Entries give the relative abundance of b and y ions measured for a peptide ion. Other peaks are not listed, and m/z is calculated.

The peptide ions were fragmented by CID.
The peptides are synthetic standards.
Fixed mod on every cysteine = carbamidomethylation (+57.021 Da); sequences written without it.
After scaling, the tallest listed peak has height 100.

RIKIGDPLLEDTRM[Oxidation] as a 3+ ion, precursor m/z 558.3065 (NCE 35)
(166.053 3) (y1)
(212.105 1) (y3^2)
(256.189 1) (b4^2)
(270.192 7) (b2)
(284.700 1) (b5^2)
(322.154 3) (y2)
(334.139 13) (y5^2)
(342.214 60) (b6^2)
(390.681 8) (y6^2)
(390.740 8) (b7^2)
(398.287 9) (b3)
(423.202 72) (y3)
(447.223 71) (y7^2)
(447.282 71) (b8^2)
(495.750 68) (y8^2)
(503.824 58) (b9^2)
(511.371 12) (b4)
(538.229 38) (y4)
(553.263 1) (y9^2)
(568.345 21) (b10^2)
(568.393 21) (b5)
(625.859 74) (b11^2)
(638.316 1) (y11^2)
(667.272 88) (y5)
(676.383 1) (b12^2)
(683.420 100) (b6)
(702.364 2) (y12^2)
(754.433 12) (b13^2)
(758.906 1) (y13^2)
(780.356 82) (y6)
(780.473 82) (b7)
(893.440 14) (y7)
(893.557 14) (b8)
(990.492 31) (y8)
(1006.641 1) (b9)
(1105.519 1) (y9)
(1162.541 1) (y10)
(1250.710 1) (b11)
(1275.625 1) (y11)

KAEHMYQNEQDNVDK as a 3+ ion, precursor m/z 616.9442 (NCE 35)
(181.108 2) (y3^2)
(200.139 3) (b2)
(233.624 1) (b4^2)
(238.129 2) (y4^2)
(262.140 19) (y2)
(299.144 4) (b5^2)
(329.182 9) (b3)
(359.672 5) (y6^2)
(361.208 5) (y3)
(380.676 18) (b6^2)
(424.193 1) (y7^2)
(444.705 55) (b7^2)
(466.241 35) (b4)
(475.251 33) (y4)
(481.215 15) (y8^2)
(501.727 27) (b8^2)
(545.244 43) (y9^2)
(566.248 78) (b9^2)
(590.278 100) (y5)
(597.281 41) (b5)
(626.776 16) (y10^2)
(630.277 21) (b10^2)
(687.791 42) (b11^2)
(692.296 25) (y11^2)
(718.337 77) (y6)
(744.812 18) (b12^2)
(760.345 44) (b6)
(760.825 44) (y12^2)
(794.346 62) (b13^2)
(825.347 8) (y13^2)
(847.379 67) (y7)
(851.860 51) (b14^2)
(860.865 64) (y14^2)
(888.403 27) (b7)
(961.422 55) (y8)
(1002.446 12) (b8)
(1089.481 12) (y9)
(1131.489 4) (b9)
(1252.544 3) (y10)
(1259.547 1) (b10)
(1383.584 1) (y11)

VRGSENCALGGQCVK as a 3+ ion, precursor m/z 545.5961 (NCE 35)
(246.181 1) (y2)
(256.177 1) (b2)
(265.140 1) (b5^2)
(267.639 1) (y4^2)
(296.150 1) (y5^2)
(313.198 1) (b3)
(322.162 1) (b6^2)
(324.660 1) (y6^2)
(381.202 16) (y7^2)
(400.230 1) (b4)
(402.177 7) (b7^2)
(406.212 3) (y3)
(416.721 2) (y8^2)
(437.695 37) (b8^2)
(494.237 100) (b9^2)
(496.736 3) (y9^2)
(522.748 27) (b10^2)
(529.273 2) (b5)
(534.270 8) (y4)
(551.259 1) (b11^2)
(553.758 1) (y10^2)
(591.292 18) (y5)
(615.288 4) (b12^2)
(618.279 3) (y11^2)
(643.316 1) (b6)
(648.313 88) (y6)
(695.304 1) (b13^2)
(744.838 39) (b14^2)
(761.397 30) (y7)
(803.346 2) (b7)
(832.435 6) (y8)
(874.384 11) (b8)
(987.468 1) (b9)
(992.465 1) (y9)
(1044.489 1) (b10)
(1389.600 1) (b13)

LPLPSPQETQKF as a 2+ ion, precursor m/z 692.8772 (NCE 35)
(211.144 12) (b2)
(294.181 18) (y2)
(324.228 18) (b3)
(421.281 3) (b4)
(422.240 2) (y3)
(439.224 5) (y7^2)
(482.740 14) (y8^2)
(508.313 17) (b5)
(523.287 10) (y4)
(531.267 41) (y9^2)
(587.809 41) (y10^2)
(605.366 3) (b6)
(610.338 69) (b11^2)
(636.335 36) (y11^2)
(652.330 9) (y5)
(733.424 6) (b7)
(780.389 1) (y6)
(862.467 24) (b8)
(877.441 17) (y7)
(963.515 9) (b9)
(964.473 11) (y8)
(1061.526 100) (y9)
(1091.573 30) (b10)
(1174.610 12) (y10)
(1219.668 3) (b11)
(1271.663 2) (y11)

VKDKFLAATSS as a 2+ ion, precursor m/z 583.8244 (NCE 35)
(193.082 14) (y2)
(228.171 19) (b2)
(294.130 17) (y3)
(343.198 12) (b3)
(365.167 9) (y4)
(366.226 3) (b6^2)
(401.745 4) (b7^2)
(436.204 24) (y5)
(437.263 10) (b8^2)
(471.293 21) (b4)
(487.787 51) (b9^2)
(531.303 100) (b10^2)
(534.290 34) (y10^2)
(549.288 12) (y6)
(618.361 14) (b5)
(696.356 11) (y7)
(731.445 87) (b6)
(802.482 76) (b7)
(824.451 17) (y8)
(873.519 98) (b8)
(939.478 96) (y9)
(974.567 60) (b9)
(1061.599 2) (b10)
(1067.573 1) (y10)

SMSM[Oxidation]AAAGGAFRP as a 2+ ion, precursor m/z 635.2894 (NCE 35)
(219.080 9) (b2)
(272.172 18) (y2)
(306.112 6) (b3)
(338.182 2) (y7^2)
(409.219 1) (y9^2)
(419.240 28) (y3)
(453.147 5) (b4)
(482.737 5) (y10^2)
(490.277 11) (y4)
(524.184 8) (b5)
(547.299 18) (y5)
(577.758 100) (b12^2)
(595.221 16) (b6)
(604.320 46) (y6)
(666.259 9) (b7)
(675.357 30) (y7)
(746.394 24) (y8)
(780.302 8) (b9)
(817.432 18) (y9)
(851.339 8) (b10)
(964.467 7) (y10)
(998.407 3) (b11)
(1051.499 41) (y11)

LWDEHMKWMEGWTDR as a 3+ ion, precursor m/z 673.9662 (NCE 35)
(196.100 1) (y3^2)
(289.140 1) (y4^2)
(290.146 2) (y2)
(300.171 10) (b2)
(341.153 1) (b5^2)
(382.172 2) (y6^2)
(391.194 8) (y3)
(415.198 5) (b3)
(470.721 2) (b7^2)
(540.732 6) (y8^2)
(544.240 5) (b4)
(563.761 10) (b8^2)
(577.273 11) (y4)
(604.779 8) (y9^2)
(629.281 22) (b9^2)
(634.294 38) (y5)
(681.299 3) (b5)
(693.802 19) (b10^2)
(722.313 7) (b11^2)
(738.829 20) (y11^2)
(763.337 29) (y6)
(803.350 8) (y12^2)
(812.340 10) (b6)
(815.352 9) (b12^2)
(860.864 100) (y13^2)
(865.876 1) (b13^2)
(894.377 16) (y7)
(923.390 15) (b14^2)
(940.435 7) (b7)
(953.904 21) (y14^2)
(1080.457 8) (y8)
(1126.514 2) (b8)
(1208.552 1) (y9)
(1257.554 1) (b9)
(1339.592 1) (y10)
(1386.597 1) (b10)
(1443.618 1) (b11)

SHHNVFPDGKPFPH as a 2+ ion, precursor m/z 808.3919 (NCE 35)
(225.098 1) (b2)
(253.130 8) (y2)
(362.157 5) (b3)
(399.201 1) (y7^2)
(400.198 1) (y3)
(410.198 1) (b7^2)
(476.200 8) (b4)
(496.223 1) (b9^2)
(497.251 17) (y4)
(521.261 1) (y9^2)
(560.270 1) (b10^2)
(575.268 27) (b5)
(625.346 3) (y5)
(627.817 7) (y11^2)
(682.331 42) (b12^2)
(682.367 42) (y6)
(696.346 100) (y12^2)
(722.337 45) (b6)
(730.857 12) (b13^2)
(764.876 4) (y13^2)
(797.394 3) (y7)
(819.390 1) (b7)
(894.447 59) (y8)
(934.417 28) (b8)
(991.438 2) (b9)
(1041.515 52) (y9)
(1119.533 19) (b10)
(1140.584 16) (y10)
(1216.586 1) (b11)
(1254.627 24) (y11)
(1363.654 13) (b12)
(1391.686 12) (y12)
(1460.707 2) (b13)

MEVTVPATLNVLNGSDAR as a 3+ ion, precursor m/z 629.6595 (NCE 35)
(246.156 6) (y2)
(253.122 1) (y5^2)
(261.090 13) (b2)
(310.143 1) (y6^2)
(360.159 8) (b3)
(361.183 3) (y3)
(366.685 3) (y7^2)
(416.220 4) (y8^2)
(448.215 5) (y4)
(461.206 7) (b4)
(473.241 7) (y9^2)
(505.237 19) (y5)
(529.783 8) (y10^2)
(560.275 37) (b5)
(580.307 2) (y11^2)
(615.826 7) (y12^2)
(619.279 49) (y6)
(657.328 2) (b6)
(664.352 100) (y13^2)
(713.886 6) (y14^2)
(732.363 35) (y7)
(813.944 46) (y16^2)
(829.412 4) (b8)
(831.432 7) (y8)
(878.465 7) (y17^2)
(942.496 1) (b9)
(945.475 6) (y9)
(1056.539 12) (b10)
(1058.559 2) (y10)
(1155.608 4) (b11)
(1159.607 1) (y11)
(1327.696 1) (y13)

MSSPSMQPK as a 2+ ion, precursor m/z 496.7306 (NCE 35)
(147.113 12) (y1)
(219.080 45) (b2)
(244.166 29) (y2)
(252.136 4) (y4^2)
(306.112 17) (b3)
(344.178 19) (y6^2)
(372.224 20) (y3)
(387.694 87) (y7^2)
(431.210 25) (y8^2)
(490.197 43) (b5)
(503.265 13) (y4)
(590.297 15) (y5)
(621.237 24) (b6)
(687.349 100) (y6)
(749.296 22) (b7)
(774.381 81) (y7)
(846.348 31) (b8)
(861.413 40) (y8)

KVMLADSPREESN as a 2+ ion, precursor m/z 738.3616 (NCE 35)
(220.093 1) (y2)
(228.171 3) (b2)
(329.683 1) (b6^2)
(349.135 1) (y3)
(359.211 6) (b3)
(366.170 1) (y6^2)
(373.199 1) (b7^2)
(409.686 1) (y7^2)
(467.199 2) (y8^2)
(472.295 12) (b4)
(478.178 1) (y4)
(499.776 1) (b9^2)
(543.332 21) (b5)
(559.260 4) (y10^2)
(564.298 5) (b10^2)
(624.780 2) (y11^2)
(628.819 15) (b11^2)
(634.279 3) (y5)
(658.359 68) (b6)
(672.335 25) (b12^2)
(674.314 18) (y12^2)
(731.332 19) (y6)
(745.391 4) (b7)
(818.364 100) (y7)
(842.444 2) (b8)
(933.391 50) (y8)
(998.545 3) (b9)
(1004.428 69) (y9)
(1117.512 32) (y10)
(1127.588 2) (b10)
(1248.552 50) (y11)
(1256.630 2) (b11)
(1343.662 1) (b12)
(1347.621 21) (y12)

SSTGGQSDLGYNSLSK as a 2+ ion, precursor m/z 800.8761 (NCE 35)
(234.145 1) (y2)
(276.119 1) (b3)
(333.140 2) (b4)
(347.229 6) (y3)
(390.162 3) (b5)
(434.261 10) (y4)
(441.240 3) (y8^2)
(518.221 8) (b6)
(542.269 4) (y10^2)
(548.304 17) (y5)
(605.253 8) (b7)
(606.299 7) (y11^2)
(663.320 11) (y13^2)
(711.367 25) (y6)
(713.844 28) (y14^2)
(720.279 11) (b8)
(757.360 17) (y15^2)
(768.389 100) (y7)
(833.364 12) (b9)
(881.473 22) (y8)
(890.385 3) (b10)
(996.500 34) (y9)
(1053.448 7) (b11)
(1083.532 43) (y10)
(1167.491 6) (b12)
(1211.590 5) (y11)
(1254.523 1) (b13)
(1268.612 8) (y12)
(1325.633 8) (y13)
(1367.607 6) (b14)
(1426.681 2) (y14)
(1454.639 4) (b15)

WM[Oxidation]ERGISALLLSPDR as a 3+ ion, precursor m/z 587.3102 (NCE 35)
(175.119 8) (y1)
(290.146 1) (y2)
(294.161 1) (y5^2)
(310.136 1) (b4^2)
(334.122 1) (b2)
(350.703 3) (y6^2)
(387.199 40) (y3)
(395.189 2) (b6^2)
(407.245 2) (y7^2)
(438.705 1) (b7^2)
(463.165 1) (b3)
(474.224 100) (b8^2)
(474.231 100) (y4)
(486.280 4) (y9^2)
(530.766 64) (b9^2)
(571.332 12) (y11^2)
(587.308 1) (b10^2)
(587.315 1) (y5)
(619.266 3) (b4)
(643.850 62) (b11^2)
(649.383 2) (y12^2)
(676.287 2) (b5)
(687.366 33) (b12^2)
(700.399 22) (y6)
(735.892 1) (b13^2)
(789.371 4) (b6)
(793.406 2) (b14^2)
(813.483 3) (y7)
(876.403 2) (b7)
(884.520 1) (y8)
(947.440 5) (b8)
(971.552 1) (y9)
(1060.524 9) (b9)
(1084.636 1) (y10)
(1141.658 1) (y11)
(1173.609 3) (b10)

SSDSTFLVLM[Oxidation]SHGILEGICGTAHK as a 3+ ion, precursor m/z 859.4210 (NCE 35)
(257.143 1) (y5^2)
(284.172 2) (y2)
(290.098 4) (b3)
(337.158 3) (y6^2)
(355.209 6) (y3)
(377.130 4) (b4)
(393.700 4) (y7^2)
(422.211 7) (y8^2)
(456.257 8) (y4)
(478.178 7) (b5)
(486.732 8) (y9^2)
(513.278 10) (y5)
(543.274 15) (y10^2)
(599.816 10) (y11^2)
(625.246 15) (b6)
(661.308 10) (b12^2)
(673.309 19) (y6)
(689.819 10) (b13^2)
(696.856 14) (y13^2)
(738.330 40) (b7)
(740.372 29) (y14^2)
(746.361 25) (b14^2)
(786.393 21) (y7)
(802.903 19) (b15^2)
(813.890 40) (y15^2)
(843.414 50) (y8)
(867.424 10) (b16^2)
(870.432 29) (y16^2)
(919.966 100) (y17^2)
(950.483 12) (b9)
(952.477 16) (b18^2)
(972.457 21) (y9)
(976.508 80) (y18^2)
(1032.492 12) (b19^2)
(1050.042 97) (y19^2)
(1061.003 11) (b20^2)
(1085.541 36) (y10)
(1097.518 10) (b10)
(1100.566 48) (y20^2)
(1111.527 7) (b21^2)
(1144.082 25) (y21^2)
(1147.046 6) (b22^2)
(1184.550 7) (b11)
(1198.625 9) (y11)
(1201.596 45) (y22^2)
(1215.575 24) (b23^2)
(1255.646 7) (y12)
(1321.609 4) (b12)
(1378.631 2) (b13)
(1392.705 3) (y13)
(1479.737 1) (y14)
(1491.715 11) (b14)
(1604.799 1) (b15)
(1733.841 2) (b16)
(1790.863 1) (b17)
(1903.947 1) (b18)